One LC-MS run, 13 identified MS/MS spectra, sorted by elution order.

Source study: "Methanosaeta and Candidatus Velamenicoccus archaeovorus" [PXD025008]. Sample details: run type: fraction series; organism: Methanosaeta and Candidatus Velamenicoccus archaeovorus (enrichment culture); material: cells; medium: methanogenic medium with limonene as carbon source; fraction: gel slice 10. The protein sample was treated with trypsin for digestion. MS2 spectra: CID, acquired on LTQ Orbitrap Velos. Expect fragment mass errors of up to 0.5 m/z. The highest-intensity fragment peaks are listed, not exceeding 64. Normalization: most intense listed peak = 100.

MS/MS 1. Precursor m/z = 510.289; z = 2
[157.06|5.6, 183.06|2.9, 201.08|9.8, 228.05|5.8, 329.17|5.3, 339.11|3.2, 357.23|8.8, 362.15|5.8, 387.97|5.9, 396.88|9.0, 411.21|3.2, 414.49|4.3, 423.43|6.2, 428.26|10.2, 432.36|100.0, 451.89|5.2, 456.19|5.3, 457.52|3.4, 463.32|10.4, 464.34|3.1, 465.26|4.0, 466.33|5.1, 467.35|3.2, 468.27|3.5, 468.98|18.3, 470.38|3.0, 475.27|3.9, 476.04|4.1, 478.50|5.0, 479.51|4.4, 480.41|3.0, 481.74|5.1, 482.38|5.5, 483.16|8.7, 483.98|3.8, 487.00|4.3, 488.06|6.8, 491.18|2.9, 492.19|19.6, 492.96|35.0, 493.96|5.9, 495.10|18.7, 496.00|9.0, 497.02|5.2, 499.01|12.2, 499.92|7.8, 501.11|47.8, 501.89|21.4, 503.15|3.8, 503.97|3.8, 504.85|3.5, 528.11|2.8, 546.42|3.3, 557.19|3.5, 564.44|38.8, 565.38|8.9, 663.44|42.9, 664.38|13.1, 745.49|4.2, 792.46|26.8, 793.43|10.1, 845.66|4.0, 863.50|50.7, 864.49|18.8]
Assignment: GVAEVTTSKK (confidence 0.99)
Theoretical neutral mass: 1018.5659 Da
Backbone bonds with an ion: 6 of 9
Fragment assignments: y4 (463.32), y5 (564.44), y6 (663.44), y7 (792.46), y7^2 (396.88), y8 (863.50), y8^2 (432.36), b2 (157.06), b4 (357.23), b5 (456.19), b8 (745.49), y5-18 (546.42), b4-18 (339.11), a4 (329.17), a5 or b9-18^2 (428.26), prec-18^2 (501.11), y4 13C (464.34), y5 13C (565.38), y6 13C (664.38), y7 13C (793.43), y8 13C (864.49)

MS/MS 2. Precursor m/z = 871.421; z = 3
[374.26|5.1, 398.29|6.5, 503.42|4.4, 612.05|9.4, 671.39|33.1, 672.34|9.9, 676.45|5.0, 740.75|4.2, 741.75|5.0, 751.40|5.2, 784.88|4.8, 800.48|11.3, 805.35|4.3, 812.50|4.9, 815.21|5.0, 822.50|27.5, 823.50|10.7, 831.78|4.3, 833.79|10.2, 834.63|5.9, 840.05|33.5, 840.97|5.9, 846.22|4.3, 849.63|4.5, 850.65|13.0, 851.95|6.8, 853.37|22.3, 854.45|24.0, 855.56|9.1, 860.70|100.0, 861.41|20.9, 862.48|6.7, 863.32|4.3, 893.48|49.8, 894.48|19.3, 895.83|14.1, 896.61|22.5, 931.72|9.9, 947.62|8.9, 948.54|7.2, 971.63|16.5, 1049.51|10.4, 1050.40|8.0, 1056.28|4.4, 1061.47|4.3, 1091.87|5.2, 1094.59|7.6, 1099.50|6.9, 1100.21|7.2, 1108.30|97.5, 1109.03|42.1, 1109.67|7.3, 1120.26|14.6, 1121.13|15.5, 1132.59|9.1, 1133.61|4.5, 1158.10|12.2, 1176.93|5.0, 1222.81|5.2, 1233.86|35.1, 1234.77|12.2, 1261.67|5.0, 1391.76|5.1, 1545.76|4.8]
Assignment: VAQVPQQAAPAAEEQM(ox)M(ox)EPAENLK (confidence 0.90)
Theoretical neutral mass: 2611.2258 Da
Backbone bonds with an ion: 15 of 23
Fragment assignments: y3 (374.26), y4 (503.42), y6 (671.39), y7 (800.48), y8 (947.62), y9 (1094.59), y10^2 (612.05), y11^2 (676.45), y12^2 (740.75), y15^2 (860.70), y16^2 (895.83), y17^2 (931.72), y20^2 (1108.30), b4 (398.29), b7 (751.40), b8 (822.50), b9 (893.48), b11 (1061.47), b12 (1132.59), b13 (1261.67), b16^2 (833.79), b18^2 (971.63), b21^2 (1120.26), b23^2 (1233.86), b8-17 (805.35), y6 13C (672.34), b8 13C (823.50), b9 13C (894.48), b12 13C (1133.61)

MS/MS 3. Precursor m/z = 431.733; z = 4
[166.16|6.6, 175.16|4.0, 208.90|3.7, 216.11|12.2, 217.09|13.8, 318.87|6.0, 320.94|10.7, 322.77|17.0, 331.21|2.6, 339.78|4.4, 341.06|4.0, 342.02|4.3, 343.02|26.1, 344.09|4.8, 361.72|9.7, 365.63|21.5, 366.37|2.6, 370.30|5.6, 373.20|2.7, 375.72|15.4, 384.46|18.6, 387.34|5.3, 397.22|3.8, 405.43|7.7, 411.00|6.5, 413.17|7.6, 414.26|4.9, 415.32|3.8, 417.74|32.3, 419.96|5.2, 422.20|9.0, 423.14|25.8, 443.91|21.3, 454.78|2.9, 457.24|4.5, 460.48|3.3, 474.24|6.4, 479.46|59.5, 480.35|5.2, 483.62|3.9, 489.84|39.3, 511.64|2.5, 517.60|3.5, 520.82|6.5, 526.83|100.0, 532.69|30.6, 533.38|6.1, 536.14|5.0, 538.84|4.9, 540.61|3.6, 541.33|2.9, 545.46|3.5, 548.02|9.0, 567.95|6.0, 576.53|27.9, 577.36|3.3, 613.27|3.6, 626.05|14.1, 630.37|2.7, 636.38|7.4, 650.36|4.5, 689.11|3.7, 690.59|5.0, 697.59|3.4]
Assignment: KESEVGHAIEAIERR (confidence 0.99)
Theoretical neutral mass: 1722.9013 Da
Backbone bonds with an ion: 9 of 14
Fragment assignments: y1 (175.16), y2 (331.21), y5^2 (322.77), y7^2 (443.91), y8^2 (479.46), y9^2 (548.02), y9^3 (365.63), y11^2 (626.05), y11^3 (417.74), y13^3 (489.84), y14^3 (532.69), b4 (474.24), b6 (630.37), b7^2 (384.46), y10^2 or b11^2 (576.53)

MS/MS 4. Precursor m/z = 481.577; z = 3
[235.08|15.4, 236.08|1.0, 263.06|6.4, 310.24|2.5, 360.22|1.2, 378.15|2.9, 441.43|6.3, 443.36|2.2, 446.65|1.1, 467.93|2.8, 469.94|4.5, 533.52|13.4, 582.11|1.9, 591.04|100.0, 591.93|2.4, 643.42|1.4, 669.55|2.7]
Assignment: DFDLASQKVEYK (confidence 0.90)
Theoretical neutral mass: 1441.7089 Da
Backbone bonds with an ion: 5 of 11
Fragment assignments: y2 (310.24), y7^2 (441.43), y9^2 (533.52), y10^2 (591.04), y11^3 (443.36), b2 (263.06), b3 (378.15), y8-18^2 (467.93), a2 (235.08)

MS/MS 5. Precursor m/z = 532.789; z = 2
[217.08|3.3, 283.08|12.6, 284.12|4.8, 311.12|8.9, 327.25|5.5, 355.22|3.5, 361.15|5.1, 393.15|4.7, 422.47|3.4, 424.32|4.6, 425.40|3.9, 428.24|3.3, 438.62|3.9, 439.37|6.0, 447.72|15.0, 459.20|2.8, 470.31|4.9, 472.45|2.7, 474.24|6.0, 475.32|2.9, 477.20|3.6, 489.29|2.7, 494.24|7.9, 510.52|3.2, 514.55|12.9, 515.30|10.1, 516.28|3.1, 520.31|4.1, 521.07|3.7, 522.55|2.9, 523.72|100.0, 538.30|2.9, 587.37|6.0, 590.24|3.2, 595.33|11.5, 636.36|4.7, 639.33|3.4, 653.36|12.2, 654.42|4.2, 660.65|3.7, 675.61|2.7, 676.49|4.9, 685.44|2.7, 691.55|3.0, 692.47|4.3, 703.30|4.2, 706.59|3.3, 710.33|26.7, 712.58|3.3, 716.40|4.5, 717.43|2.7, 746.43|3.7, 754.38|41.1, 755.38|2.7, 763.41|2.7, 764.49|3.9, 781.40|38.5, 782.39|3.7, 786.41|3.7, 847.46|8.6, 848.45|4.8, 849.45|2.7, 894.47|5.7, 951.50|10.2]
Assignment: IGIADTTFAR (confidence 0.99)
Theoretical neutral mass: 1063.5662 Da
Backbone bonds with an ion: 7 of 9
Fragment assignments: y3 (393.15), y4 (494.24), y5 (595.33), y6 (710.33), y7 (781.40), y8 (894.47), y8^2 (447.72), y9 (951.50), b4 (355.22), b5 (470.31), y4-17 (477.20), y7-18 (763.41), a4 (327.25), prec-18^2 (523.72), y7 13C (782.39)

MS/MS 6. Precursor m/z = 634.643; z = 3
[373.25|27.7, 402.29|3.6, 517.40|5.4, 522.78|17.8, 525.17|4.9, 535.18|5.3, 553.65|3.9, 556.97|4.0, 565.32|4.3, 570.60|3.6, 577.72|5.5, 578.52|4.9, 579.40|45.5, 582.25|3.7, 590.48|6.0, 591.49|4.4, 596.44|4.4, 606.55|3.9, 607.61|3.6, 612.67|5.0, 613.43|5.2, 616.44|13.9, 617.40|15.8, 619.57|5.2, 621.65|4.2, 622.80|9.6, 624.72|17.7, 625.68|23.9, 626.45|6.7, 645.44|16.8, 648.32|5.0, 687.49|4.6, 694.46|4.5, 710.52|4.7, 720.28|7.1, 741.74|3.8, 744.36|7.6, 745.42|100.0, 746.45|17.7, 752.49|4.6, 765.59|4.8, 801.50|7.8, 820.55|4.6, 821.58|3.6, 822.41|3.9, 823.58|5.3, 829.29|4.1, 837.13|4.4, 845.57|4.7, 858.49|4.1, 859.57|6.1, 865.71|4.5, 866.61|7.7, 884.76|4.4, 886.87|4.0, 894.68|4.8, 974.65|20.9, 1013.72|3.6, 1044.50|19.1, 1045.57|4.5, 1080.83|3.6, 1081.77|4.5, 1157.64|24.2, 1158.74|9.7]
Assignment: NPIPFEM(ox)AQIPGPEM(ox)AK (confidence 0.90)
Theoretical neutral mass: 1900.9063 Da
Backbone bonds with an ion: 5 of 16
Fragment assignments: y6 (648.32), y7 (745.42), y7^2 (373.25), y8 (858.49), y16^2 (894.68), b7 (845.57), b9 (1044.50), b9^2 (522.78), b10 (1157.64), b10^2 (579.40), y7 13C (746.45), b9 13C (1045.57), b10 13C (1158.74)

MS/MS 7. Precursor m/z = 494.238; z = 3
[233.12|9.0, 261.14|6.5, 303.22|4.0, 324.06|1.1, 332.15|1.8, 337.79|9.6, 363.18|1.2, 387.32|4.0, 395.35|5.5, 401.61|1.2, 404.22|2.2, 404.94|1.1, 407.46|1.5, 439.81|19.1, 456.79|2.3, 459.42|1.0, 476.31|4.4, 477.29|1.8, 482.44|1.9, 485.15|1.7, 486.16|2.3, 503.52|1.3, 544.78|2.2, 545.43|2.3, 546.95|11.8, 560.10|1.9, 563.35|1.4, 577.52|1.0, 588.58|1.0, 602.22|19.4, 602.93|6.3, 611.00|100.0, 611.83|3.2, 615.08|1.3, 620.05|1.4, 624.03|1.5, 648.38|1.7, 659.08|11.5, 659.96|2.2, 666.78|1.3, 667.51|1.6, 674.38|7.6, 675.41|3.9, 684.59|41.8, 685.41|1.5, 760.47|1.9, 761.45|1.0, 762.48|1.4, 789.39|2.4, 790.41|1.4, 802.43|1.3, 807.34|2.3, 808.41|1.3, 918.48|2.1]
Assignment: SFQLSEDPDMALK (confidence 0.90)
Theoretical neutral mass: 1479.6915 Da
Backbone bonds with an ion: 4 of 12
Fragment assignments: y6 (674.38), y8 (918.48), b4 (476.31), b7 (807.34), b7^2 (404.22), b11^2 (611.00), b5-18 (545.43), b11-18^2 (602.22), b12-18^2 (659.08), y6^2 or b6-18^2 (337.79), b4 13C (477.29), y6 13C (675.41), b7 13C (808.41)

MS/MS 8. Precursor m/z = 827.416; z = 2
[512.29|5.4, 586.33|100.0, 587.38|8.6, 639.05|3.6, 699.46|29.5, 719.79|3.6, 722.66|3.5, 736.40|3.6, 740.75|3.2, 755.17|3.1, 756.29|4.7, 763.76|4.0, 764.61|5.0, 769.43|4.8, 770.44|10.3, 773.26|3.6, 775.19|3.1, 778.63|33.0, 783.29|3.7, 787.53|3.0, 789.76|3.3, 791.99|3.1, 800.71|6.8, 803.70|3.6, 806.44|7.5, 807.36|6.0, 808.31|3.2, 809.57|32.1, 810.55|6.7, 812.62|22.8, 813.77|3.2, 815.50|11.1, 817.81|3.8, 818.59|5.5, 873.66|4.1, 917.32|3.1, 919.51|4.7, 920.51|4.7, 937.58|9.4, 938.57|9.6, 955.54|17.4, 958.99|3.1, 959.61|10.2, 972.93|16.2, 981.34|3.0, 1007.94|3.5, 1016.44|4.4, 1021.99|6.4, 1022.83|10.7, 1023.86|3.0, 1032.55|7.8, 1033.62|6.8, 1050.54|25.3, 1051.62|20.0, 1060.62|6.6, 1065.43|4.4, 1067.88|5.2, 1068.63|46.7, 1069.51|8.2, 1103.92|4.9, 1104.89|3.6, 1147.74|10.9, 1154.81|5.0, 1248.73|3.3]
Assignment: SGNFTSTFLLPQDAR (confidence 0.99)
Theoretical neutral mass: 1652.8158 Da
Backbone bonds with an ion: 7 of 14
Fragment assignments: y5 (586.33), y6 (699.46), y7 (812.62), y8 (959.61), y9 (1060.62), y10 (1147.74), y11 (1248.73), b9 (955.54), b10 (1068.63), b9-18 (937.58), b9-17 (938.57), b10-18 (1050.54), y5 13C (587.38), y7 13C (813.77), b10 13C (1069.51)

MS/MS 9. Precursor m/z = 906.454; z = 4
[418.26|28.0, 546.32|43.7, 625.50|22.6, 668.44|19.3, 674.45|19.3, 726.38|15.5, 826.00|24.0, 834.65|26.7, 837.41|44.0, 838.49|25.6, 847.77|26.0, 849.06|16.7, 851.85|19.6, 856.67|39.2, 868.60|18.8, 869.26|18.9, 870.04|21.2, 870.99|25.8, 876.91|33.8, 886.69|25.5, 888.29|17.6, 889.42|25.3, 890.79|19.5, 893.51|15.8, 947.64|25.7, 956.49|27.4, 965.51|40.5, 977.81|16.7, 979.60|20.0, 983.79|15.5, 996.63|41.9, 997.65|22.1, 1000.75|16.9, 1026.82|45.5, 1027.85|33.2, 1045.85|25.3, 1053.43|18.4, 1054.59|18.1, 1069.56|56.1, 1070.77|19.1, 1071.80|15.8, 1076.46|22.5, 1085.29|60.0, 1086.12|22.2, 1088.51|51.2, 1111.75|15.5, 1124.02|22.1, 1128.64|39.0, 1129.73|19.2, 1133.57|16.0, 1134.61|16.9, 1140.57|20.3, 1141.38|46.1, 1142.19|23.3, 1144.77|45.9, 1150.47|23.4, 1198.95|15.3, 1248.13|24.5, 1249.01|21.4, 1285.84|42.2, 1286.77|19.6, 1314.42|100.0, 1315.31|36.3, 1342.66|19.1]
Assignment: QGAAALITGNVGPNAM(ox)QTLSAANIDVYQYQGAGSVR (confidence 0.90)
Theoretical neutral mass: 3621.7846 Da
Backbone bonds with an ion: 14 of 35
Fragment assignments: y4 (418.26), y6 (546.32), y7 (674.45), y8 (837.41), y9 (965.51), y10 (1128.64), y12 (1342.66), y21^2 (1144.77), y24^2 (1285.84), y25^2 (1314.42), b7 (625.50), b8 (726.38), b11 (996.63), b18^2 (856.67), b24^2 (1141.38), b25^2 (1198.95), b26^2 (1248.13), b13-17 (1133.57), y18^2 or b20^2 (956.49), y8 13C (838.49), b11 13C (997.65), y10 13C (1129.73)

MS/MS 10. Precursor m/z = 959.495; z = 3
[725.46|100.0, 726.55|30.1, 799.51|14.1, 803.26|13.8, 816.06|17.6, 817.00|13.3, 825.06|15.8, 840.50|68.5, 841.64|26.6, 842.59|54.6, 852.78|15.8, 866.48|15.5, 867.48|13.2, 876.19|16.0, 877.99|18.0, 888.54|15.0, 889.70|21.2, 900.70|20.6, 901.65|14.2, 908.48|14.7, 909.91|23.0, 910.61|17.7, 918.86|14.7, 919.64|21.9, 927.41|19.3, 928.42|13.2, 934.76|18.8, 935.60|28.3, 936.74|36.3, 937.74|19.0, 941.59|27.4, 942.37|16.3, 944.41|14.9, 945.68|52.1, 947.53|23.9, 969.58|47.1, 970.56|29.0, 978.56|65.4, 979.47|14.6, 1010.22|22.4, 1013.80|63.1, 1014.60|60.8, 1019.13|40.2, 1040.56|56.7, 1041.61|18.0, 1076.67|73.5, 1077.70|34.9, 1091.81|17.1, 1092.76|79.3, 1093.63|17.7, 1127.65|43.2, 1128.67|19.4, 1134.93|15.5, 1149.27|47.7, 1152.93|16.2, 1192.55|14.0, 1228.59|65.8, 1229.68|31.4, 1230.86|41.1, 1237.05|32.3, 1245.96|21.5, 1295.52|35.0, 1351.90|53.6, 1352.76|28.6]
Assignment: TKTSLEIDSDTGTISVTSAEDPLQVLR (confidence 0.90)
Theoretical neutral mass: 2875.4662 Da
Backbone bonds with an ion: 9 of 26
Fragment assignments: y6 (725.46), y7 (840.50), y8 (969.58), y9 (1040.56), y10 (1127.65), y11 (1228.59), b8 (888.54), b16^2 (825.06), b18^2 (918.86), b20^2 (1019.13), b21^2 (1076.67), b25^2 (1295.52), b26^2 (1351.90), b16-18^2 (816.06), b17-18^2 (866.48), a9 (947.53), y6 13C (726.55), y7 13C (841.64), y8 13C (970.56), y9 13C (1041.61), y10 13C (1128.67), y11 13C (1229.68)

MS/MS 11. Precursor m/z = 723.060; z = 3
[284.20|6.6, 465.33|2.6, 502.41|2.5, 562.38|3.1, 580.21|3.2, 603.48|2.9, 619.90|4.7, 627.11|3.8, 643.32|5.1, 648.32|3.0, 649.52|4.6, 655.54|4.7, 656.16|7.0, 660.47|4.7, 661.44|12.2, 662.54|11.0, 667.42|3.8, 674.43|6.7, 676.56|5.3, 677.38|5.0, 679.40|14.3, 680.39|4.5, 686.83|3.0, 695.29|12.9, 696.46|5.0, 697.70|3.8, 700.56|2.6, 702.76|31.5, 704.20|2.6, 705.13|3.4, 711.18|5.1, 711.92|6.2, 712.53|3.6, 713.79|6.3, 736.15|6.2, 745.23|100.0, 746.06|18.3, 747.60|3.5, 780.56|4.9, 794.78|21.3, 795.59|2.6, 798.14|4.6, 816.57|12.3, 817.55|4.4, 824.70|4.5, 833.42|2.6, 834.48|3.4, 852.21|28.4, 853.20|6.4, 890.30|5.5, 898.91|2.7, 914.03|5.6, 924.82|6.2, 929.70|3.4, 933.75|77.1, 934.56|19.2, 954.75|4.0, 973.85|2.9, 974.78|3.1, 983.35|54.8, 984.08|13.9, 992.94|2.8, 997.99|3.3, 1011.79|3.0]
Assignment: TTVYDVPPHDLIAATALELK (confidence 0.99)
Theoretical neutral mass: 2166.1572 Da
Backbone bonds with an ion: 9 of 19
Fragment assignments: y4 (502.41), y6 (674.43), y8 (816.57), y9 (929.70), y15^2 (794.78), y16^2 (852.21), y17^2 (933.75), y18^2 (983.35), b5 (580.21), b6 (679.40), b3-18 (284.20), b6-18 (661.44), b13-18^2 (702.76), y14^2 or y7 (745.23), b6 13C (680.39), y8 13C (817.55)

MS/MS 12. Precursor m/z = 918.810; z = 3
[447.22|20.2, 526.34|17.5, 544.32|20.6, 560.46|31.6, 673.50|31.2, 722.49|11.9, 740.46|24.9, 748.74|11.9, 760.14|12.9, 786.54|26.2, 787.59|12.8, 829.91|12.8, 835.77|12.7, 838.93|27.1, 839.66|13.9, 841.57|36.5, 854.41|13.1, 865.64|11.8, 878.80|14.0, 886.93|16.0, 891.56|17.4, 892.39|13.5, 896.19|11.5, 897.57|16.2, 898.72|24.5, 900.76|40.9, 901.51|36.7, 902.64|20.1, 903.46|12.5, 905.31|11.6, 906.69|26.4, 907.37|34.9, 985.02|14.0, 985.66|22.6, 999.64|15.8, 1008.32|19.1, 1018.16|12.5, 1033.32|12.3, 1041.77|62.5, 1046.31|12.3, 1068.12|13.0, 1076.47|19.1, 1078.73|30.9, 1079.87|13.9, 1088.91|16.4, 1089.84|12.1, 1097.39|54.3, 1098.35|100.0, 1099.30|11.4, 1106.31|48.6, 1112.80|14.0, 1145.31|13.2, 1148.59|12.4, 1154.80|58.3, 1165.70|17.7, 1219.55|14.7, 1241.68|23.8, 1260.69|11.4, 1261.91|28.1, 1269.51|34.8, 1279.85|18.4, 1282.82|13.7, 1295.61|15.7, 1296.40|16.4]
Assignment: LTSGGQPVTGTIESFNSYEILLQTAK (confidence 0.99)
Theoretical neutral mass: 2753.4123 Da
Backbone bonds with an ion: 14 of 25
Fragment assignments: y4 (447.22), y5 (560.46), y6 (673.50), y7 (786.54), y9 (1078.73), y10 (1165.70), y11 (1279.85), y15^2 (878.80), y18^2 (1008.32), y20^2 (1106.31), b6 (544.32), b8 (740.46), b9 (841.57), b11 (999.64), b12 (1112.80), b13 (1241.68), b17^2 (838.93), b19^2 (985.02), b20^2 (1041.77), b21^2 (1098.35), b22^2 (1154.80), b24^2 (1269.51), y8-18 (897.57), b6-18 (526.34), b8-18 (722.49), y7 13C (787.59), y9 13C (1079.87)

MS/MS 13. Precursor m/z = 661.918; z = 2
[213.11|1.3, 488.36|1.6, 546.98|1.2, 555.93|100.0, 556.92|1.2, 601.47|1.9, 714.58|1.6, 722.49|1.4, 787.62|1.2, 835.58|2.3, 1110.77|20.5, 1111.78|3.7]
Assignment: LVPDALLIDIIK (confidence 0.90)
Theoretical neutral mass: 1321.8221 Da
Backbone bonds with an ion: 3 of 11
Fragment assignments: y4 (488.36), y5 (601.47), y10 (1110.77), y10^2 (555.93), b7 (722.49), b8 (835.58), y10 13C (1111.78)